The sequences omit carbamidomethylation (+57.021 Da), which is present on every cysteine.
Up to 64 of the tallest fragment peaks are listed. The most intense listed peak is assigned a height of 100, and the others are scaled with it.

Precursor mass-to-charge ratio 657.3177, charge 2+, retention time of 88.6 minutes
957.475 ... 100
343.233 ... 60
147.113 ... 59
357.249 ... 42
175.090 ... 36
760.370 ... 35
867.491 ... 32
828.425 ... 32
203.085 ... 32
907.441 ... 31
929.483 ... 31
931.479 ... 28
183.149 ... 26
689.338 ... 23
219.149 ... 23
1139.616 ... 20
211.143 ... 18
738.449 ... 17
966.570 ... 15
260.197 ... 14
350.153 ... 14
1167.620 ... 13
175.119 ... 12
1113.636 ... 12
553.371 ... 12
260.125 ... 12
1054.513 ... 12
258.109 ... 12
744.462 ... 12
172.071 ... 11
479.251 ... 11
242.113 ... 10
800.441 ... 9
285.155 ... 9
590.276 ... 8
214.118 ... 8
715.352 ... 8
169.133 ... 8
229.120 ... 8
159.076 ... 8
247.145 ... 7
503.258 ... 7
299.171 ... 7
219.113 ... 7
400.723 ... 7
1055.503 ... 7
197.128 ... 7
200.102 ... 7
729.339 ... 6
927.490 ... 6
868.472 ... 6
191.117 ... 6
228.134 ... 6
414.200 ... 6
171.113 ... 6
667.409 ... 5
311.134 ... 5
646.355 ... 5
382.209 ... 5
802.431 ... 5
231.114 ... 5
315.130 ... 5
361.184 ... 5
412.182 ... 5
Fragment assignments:
| m/z | ion |
|---|---|
| 175.119 | y1 +R |
| 503.258 | y4 +EQA |
| 689.338 | y5 +W |
| 760.370 | y6 +A |
| 907.441 | y7 +F |
| 1054.513 | y8 +F |
| 159.076 | b2 +TG |
| 260.125 | b3 +T |
| 242.113 | b3-H2O |
Leading candidate: TGTFFAWEQAR - 90%
Modifications: none
Formula: C61H84N16O17
Monoisotopic mass: 1312.6200 Da
Bonds covered: 7 of 10
Protein: Adenosylmethionine-8-amino-7-oxononanoate aminotransferase (bioA, Q1LS76)
Location: 294-304
Organism: Cupriavidus metallidurans

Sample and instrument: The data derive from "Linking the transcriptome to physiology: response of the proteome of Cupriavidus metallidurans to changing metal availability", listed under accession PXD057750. Material from Cupriavidus metallidurans CH34 was analysed. Sample details: medium: Tris-buffered mineral salt medium with sodium gluconate. The peptides come from proteins digested with trypsin. Instrument: Orbitrap Exploris 480, HCD.